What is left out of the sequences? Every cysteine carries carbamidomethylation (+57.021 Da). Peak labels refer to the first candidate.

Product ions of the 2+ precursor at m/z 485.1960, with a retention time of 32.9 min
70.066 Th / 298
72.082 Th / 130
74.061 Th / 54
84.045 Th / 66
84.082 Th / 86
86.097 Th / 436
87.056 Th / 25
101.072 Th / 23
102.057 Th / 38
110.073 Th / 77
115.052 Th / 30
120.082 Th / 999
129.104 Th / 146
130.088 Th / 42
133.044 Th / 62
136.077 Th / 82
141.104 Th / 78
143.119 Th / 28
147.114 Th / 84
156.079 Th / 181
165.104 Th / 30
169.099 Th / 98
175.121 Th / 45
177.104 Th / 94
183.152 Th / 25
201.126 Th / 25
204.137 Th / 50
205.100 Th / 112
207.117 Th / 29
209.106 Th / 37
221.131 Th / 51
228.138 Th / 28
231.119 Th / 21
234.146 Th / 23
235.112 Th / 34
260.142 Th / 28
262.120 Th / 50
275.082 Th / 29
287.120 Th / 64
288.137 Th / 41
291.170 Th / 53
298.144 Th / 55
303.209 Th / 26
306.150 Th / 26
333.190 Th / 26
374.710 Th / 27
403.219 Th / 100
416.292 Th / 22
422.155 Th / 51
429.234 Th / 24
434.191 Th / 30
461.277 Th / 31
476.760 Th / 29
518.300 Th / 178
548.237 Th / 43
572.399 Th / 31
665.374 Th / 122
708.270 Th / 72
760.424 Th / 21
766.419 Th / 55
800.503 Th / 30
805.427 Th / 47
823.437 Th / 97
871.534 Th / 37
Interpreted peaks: 120.082 is imm(F); 156.079 is y1; 110.073 is imm(H); 708.270 is y5; 287.120 is y2; 133.044 is imm(C(cam)); 422.155 is b4; 262.120 is b3; 548.237 is y4; 434.191 is y3; 115.052 is b2; 87.056 is a2
Top hit: GGFCNFMH - strong, 85%
Modifications: only the fixed ones
Theoretical neutral mass: 968.3633 Da
Precursor error: +14.6 ppm
Explained intensity: 33%
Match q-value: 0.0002
Observed mass: 968.377 Da

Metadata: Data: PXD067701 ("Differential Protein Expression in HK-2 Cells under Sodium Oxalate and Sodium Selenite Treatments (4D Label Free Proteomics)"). The sample derives from Homo sapiens. Sample conditions: strain: HK-2; material: cells. Enzyme: trypsin. MS instrument: Q Exactive | fragmentation: HCD.